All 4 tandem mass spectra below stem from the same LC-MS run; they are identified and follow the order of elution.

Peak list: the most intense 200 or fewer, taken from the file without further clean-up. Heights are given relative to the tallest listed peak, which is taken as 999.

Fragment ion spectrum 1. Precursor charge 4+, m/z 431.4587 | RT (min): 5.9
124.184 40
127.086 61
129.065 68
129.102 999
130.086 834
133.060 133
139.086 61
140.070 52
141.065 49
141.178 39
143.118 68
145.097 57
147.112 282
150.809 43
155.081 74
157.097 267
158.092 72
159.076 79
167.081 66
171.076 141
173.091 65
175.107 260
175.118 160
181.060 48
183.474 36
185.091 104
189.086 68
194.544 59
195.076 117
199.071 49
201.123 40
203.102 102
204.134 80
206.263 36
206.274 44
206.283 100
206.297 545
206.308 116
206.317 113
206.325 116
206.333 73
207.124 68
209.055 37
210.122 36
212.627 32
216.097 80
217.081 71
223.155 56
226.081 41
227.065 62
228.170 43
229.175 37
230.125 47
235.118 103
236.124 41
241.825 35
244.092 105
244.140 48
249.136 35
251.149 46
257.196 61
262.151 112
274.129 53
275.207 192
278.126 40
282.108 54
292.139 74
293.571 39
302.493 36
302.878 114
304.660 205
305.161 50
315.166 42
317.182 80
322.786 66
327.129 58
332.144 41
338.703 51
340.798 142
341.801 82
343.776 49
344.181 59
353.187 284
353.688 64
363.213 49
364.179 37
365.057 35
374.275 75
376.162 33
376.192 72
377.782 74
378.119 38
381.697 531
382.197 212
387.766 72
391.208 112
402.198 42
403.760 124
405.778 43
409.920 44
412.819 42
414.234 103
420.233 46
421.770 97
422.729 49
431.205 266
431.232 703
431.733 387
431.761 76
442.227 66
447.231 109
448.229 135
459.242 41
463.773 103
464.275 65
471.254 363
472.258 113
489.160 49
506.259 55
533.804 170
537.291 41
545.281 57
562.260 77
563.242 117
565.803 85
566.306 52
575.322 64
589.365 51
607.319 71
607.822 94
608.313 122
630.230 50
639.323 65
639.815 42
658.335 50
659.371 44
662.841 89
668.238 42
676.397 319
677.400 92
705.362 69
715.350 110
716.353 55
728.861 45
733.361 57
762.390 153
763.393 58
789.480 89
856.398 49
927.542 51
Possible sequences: {"TTDQM(ox)GM(ox)HISSQVKK": "confident, 99%"}
Modified residues: oxidation on M5 and oxidation on M7 | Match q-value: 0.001
Interpreted peaks: 129.102 is y1-H2O, 130.086 is y1-NH3, 147.112 is y1, 175.107 is a2, 185.091 is b2-H2O, 203.102 is b2, 257.196 is y2-H2O, 275.207 is y2, 315.166 is int(SQV), 338.703 is y6++, 374.275 is y3, 402.198 is int(SSQV), 463.773 is y8++, 464.275 is y8++ iso1, 489.160 is int(M(ox)GM(ox)H), 533.804 is y10-CH4SO++, 537.291 is y9++, 565.803 is y10++, 566.306 is y10++ iso1, 589.365 is y5, 607.319 is y11-CH4SO++, 607.822 is y11-CH4SO++ iso1, 639.323 is y11++, 659.371 is y6-NH3, 676.397 is y6, 677.400 is y6 iso1, 789.480 is y7

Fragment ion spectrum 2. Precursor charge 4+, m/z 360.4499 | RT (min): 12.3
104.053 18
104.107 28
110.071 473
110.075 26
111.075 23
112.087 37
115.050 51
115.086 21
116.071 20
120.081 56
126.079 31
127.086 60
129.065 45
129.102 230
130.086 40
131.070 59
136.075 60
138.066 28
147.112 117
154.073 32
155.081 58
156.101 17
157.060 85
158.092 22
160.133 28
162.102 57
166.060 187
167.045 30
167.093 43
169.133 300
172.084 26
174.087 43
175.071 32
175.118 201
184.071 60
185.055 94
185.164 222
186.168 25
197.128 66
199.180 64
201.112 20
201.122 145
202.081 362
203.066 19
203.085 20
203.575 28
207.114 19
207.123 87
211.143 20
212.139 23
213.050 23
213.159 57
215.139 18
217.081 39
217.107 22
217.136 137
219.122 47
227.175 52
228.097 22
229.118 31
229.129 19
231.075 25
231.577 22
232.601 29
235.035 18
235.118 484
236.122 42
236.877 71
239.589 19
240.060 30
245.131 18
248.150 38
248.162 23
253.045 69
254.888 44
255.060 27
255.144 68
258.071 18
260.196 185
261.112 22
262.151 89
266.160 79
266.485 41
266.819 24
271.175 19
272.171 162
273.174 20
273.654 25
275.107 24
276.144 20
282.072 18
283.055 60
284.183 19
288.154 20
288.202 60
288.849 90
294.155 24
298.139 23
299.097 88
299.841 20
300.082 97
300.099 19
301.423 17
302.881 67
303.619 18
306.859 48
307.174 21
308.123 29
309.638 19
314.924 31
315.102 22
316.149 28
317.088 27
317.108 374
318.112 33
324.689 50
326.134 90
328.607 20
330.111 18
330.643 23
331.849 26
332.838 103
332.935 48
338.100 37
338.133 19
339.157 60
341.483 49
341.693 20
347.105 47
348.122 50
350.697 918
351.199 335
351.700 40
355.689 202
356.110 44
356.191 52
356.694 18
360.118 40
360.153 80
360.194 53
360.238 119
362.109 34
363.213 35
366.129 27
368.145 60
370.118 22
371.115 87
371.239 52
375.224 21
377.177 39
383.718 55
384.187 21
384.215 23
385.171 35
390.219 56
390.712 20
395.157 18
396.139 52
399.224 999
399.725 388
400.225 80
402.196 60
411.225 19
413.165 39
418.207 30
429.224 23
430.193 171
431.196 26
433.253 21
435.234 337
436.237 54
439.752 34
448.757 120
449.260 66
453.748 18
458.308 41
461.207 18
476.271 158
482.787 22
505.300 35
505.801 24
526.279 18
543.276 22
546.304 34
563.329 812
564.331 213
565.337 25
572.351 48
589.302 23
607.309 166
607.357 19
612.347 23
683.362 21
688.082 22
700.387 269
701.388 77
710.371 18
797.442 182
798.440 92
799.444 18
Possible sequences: {"NSDIIVPHKYPR": "confident, 99%"}
Modified residues: none | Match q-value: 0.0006
Interpreted peaks: 110.071 is imm(H), 111.075 is imm(H) iso1, 112.087 is imm(R-NH3), 136.075 is imm(Y), 158.092 is y1-NH3, 169.133 is int(VP-CO), 174.087 is a2, 175.071 is int(SD-CO), 175.118 is y1, 184.071 is b2-H2O, 185.055 is b2-NH3, 185.164 is int(IV-CO), 186.168 is int(IV-CO) iso1, 197.128 is int(VP), 199.180 is int(II-CO), 201.122 is int(DI-CO), 202.081 is b2, 203.066 is int(SD), 203.085 is b2 iso1, 207.123 is int(PH-CO), 213.159 is int(IV), 227.175 is int(II), 229.118 is int(DI), 235.118 is int(PH), 236.122 is int(PH) iso1, 255.144 is y2-NH3, 266.160 is int(HK), 266.485 is y6+++, 266.819 is y6+++ iso1, 272.171 is y2, 273.174 is y2 iso1, 273.654 is y4-NH3++, 298.139 is int(SDI-H2O), 299.097 is b3-H2O, 300.082 is b3-NH3, 300.099 is b3-H2O iso1, 316.149 is int(SDI), 317.108 is b3, 318.112 is b3 iso1, 350.697 is y5++, 351.199 is y5++ iso1, 351.700 is y5++ iso2, 363.213 is int(PHK), 390.712 is y6-NH3++, 399.224 is y6++, 399.725 is y6++ iso1, 400.225 is y6++ iso2, 402.196 is a4, 413.165 is b4-NH3, 418.207 is y3-NH3, 429.224 is int(HKY), 430.193 is b4, 431.196 is b4 iso1, 435.234 is y3, 436.237 is y3 iso1, 448.757 is y7++, 449.260 is y7++ iso1, 505.300 is y8++, 505.801 is y8++ iso1, 526.279 is int(PHKY), 543.276 is b5, 546.304 is y4-NH3, 563.329 is y4, 564.331 is y4 iso1, 565.337 is y4 iso2, 683.362 is y5-NH3, 700.387 is y5, 701.388 is y5 iso1, 797.442 is y6, 798.440 is y6 iso1, 799.444 is y6 iso2

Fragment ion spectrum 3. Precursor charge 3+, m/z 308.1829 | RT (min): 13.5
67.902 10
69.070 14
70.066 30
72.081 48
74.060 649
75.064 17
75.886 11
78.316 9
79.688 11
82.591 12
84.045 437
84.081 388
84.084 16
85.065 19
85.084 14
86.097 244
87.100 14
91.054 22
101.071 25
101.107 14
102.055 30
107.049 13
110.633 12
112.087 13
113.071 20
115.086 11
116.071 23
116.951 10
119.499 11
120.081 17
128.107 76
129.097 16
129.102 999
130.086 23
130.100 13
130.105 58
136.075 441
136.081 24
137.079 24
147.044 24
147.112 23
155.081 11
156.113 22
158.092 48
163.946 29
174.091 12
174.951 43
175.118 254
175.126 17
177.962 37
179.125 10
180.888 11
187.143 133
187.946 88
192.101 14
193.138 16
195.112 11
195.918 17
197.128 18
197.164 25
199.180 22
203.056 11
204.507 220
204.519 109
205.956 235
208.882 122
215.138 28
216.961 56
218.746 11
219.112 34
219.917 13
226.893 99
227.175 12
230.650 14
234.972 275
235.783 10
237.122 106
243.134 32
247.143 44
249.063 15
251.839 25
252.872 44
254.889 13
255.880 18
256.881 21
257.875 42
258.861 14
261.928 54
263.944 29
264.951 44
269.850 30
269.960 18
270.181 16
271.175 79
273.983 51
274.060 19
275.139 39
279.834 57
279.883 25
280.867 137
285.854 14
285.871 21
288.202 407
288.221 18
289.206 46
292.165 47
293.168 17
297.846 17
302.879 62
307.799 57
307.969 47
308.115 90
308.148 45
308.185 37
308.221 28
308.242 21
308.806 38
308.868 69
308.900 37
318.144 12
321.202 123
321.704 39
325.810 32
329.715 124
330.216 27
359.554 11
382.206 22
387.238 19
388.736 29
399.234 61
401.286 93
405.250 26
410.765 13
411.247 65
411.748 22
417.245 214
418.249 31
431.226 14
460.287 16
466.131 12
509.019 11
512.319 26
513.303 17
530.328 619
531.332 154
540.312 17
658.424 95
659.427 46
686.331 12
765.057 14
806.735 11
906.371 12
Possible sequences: {"TYKLEIR": "confident, 99%"}
Modified residues: none | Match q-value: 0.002
Interpreted peaks: 74.060 is a1, 75.064 is a1 iso1, 84.045 is imm(E-H2O), 84.081 is imm(K-NH3), 85.084 is imm(K-NH3) iso1, 86.097 is imm(L/I), 87.100 is imm(L/I) iso1, 101.107 is imm(K), 102.055 is imm(E), 112.087 is imm(R-NH3), 136.075 is imm(Y), 137.079 is imm(Y) iso1, 158.092 is y1-NH3, 175.118 is y1, 215.138 is int(LE-CO), 237.122 is a2, 243.134 is int(LE), 271.175 is y2-NH3, 288.202 is y2, 289.206 is y2 iso1, 292.165 is int(YK), 293.168 is int(YK) iso1, 308.185 is precursor+++, 321.202 is y5-NH3++, 321.704 is y5-NH3++ iso1, 329.715 is y5++, 330.216 is y5++ iso1, 399.234 is y3-H2O, 405.250 is int(YKL), 411.247 is y6++, 411.748 is y6++ iso1, 417.245 is y3, 418.249 is y3 iso1, 512.319 is y4-H2O, 513.303 is y4-NH3, 530.328 is y4, 531.332 is y4 iso1, 658.424 is y5, 659.427 is y5 iso1

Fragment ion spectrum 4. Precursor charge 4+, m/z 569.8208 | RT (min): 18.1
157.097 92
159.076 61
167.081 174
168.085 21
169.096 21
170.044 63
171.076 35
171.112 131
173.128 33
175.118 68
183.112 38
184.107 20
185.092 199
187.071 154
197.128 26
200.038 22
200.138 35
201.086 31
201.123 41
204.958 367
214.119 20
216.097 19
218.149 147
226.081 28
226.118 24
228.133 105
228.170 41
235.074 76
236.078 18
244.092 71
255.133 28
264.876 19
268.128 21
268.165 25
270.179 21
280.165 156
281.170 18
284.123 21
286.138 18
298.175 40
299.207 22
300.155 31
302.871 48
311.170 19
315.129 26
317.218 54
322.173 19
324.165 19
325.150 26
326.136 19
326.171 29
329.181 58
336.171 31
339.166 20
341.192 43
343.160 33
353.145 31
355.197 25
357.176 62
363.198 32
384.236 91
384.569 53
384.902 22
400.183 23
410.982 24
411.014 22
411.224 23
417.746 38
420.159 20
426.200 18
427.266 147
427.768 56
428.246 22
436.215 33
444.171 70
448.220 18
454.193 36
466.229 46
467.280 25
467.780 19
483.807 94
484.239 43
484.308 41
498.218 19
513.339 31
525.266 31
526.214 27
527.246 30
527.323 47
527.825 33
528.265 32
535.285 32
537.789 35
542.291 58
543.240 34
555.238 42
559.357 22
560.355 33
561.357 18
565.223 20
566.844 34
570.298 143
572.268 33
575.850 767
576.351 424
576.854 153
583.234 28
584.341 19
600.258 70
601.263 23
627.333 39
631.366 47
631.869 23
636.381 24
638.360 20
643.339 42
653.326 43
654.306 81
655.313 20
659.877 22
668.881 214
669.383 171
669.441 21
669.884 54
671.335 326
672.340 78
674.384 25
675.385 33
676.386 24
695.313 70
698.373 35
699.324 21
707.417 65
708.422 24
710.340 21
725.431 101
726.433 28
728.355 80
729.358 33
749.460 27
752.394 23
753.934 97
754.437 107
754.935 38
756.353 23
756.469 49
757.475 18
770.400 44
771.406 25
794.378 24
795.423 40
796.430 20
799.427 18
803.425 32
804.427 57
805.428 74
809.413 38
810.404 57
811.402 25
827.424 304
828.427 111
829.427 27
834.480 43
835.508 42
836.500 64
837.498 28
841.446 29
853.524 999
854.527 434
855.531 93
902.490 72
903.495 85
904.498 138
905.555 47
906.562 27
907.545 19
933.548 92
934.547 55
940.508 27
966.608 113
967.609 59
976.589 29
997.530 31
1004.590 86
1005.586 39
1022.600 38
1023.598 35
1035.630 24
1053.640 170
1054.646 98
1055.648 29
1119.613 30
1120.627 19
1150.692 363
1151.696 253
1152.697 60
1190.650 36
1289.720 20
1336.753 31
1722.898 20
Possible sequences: {"VKAENEVGIGEPSLPSRPVVAK": "confident, 99%"}
Modified residues: none | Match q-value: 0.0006
Interpreted peaks: 157.097 is int(VG), 159.076 is int(GE-CO), 167.081 is int(PS-H2O), 168.085 is int(PS-H2O) iso1, 171.112 is int(GI), 185.092 is int(PS), 187.071 is int(GE), 197.128 is int(PV), 200.138 is y2-H2O, 201.086 is int(AE), 201.123 is y2-NH3, 216.097 is int(EN-CO), 218.149 is y2, 226.081 is int(EN-H2O), 228.133 is int(GIG), 228.170 is b2, 244.092 is int(EN), 268.128 is int(EVG-H2O), 270.179 is int(VGI), 280.165 is int(PSL-H2O), 281.170 is int(PSL-H2O) iso1, 284.123 is int(GEP), 286.138 is int(EVG), 298.175 is int(PSL), 299.207 is b3, 300.155 is int(IGE), 311.170 is int(KAE-H2O), 315.129 is int(AEN), 317.218 is y3, 325.150 is int(NEV-H2O), 329.181 is int(KAE), 336.171 is b6++, 341.192 is int(PSR), 343.160 is int(NEV), 357.176 is int(GIGE), 384.236 is y11+++, 384.569 is y11+++ iso1, 384.902 is y11+++ iso2, 400.183 is int(NEVG), 411.224 is b4-NH3, 427.266 is y8++, 427.768 is y8++ iso1, 428.246 is b4, 444.171 is int(AENE), 483.807 is y9++, 484.308 is y9++ iso1, 513.339 is y5, 525.266 is b5-NH3, 527.323 is y10++, 527.825 is y10++ iso1, 542.291 is b5, 566.844 is y11-H2O++, 575.850 is y11++, 576.351 is y11++ iso1, 576.854 is y11++ iso2, 631.366 is y12-H2O++, 631.869 is y12-H2O++ iso1, 636.381 is int(PSRPVV), 638.360 is int(PSLPSR), 643.339 is a6, 653.326 is b6-H2O, 654.306 is b6-NH3, 655.313 is b6-NH3 iso1, 659.877 is y13-H2O++, 668.881 is y13++, 669.383 is y13++ iso1, 669.441 is y6, 669.884 is y13++ iso2, 671.335 is b6, 672.340 is b6 iso1, 752.394 is b7-H2O, 753.934 is y15++, 754.437 is y15++ iso1, 754.935 is y15++ iso2, 756.469 is y7, 757.475 is y7 iso1, 770.400 is b7, 771.406 is b7 iso1, 799.427 is a8, 809.413 is b8-H2O, 810.404 is b8-NH3, 811.402 is b8-NH3 iso1, 827.424 is b8, 828.427 is b8 iso1, 829.427 is b8 iso2, 835.508 is y8-H2O, 836.500 is y8-NH3, 837.498 is y8-NH3 iso1, 853.524 is y8, 854.527 is y8 iso1, 855.531 is y8 iso2, 940.508 is b9, 966.608 is y9, 967.609 is y9 iso1, 997.530 is b10, 1035.630 is y10-H2O, 1053.640 is y10, 1054.646 is y10 iso1, 1055.648 is y10 iso2, 1150.692 is y11, 1151.696 is y11 iso1, 1152.697 is y11 iso2, 1336.753 is y13

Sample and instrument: The sample is from Mus musculus. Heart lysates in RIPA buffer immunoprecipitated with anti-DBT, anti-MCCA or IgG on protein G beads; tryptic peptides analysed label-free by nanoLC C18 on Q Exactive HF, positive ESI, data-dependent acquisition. Recorded for this sample: genotype: wild type; treatment: IgG control pull-down. The enzyme used for digestion was trypsin. Fragmentation type: HCD.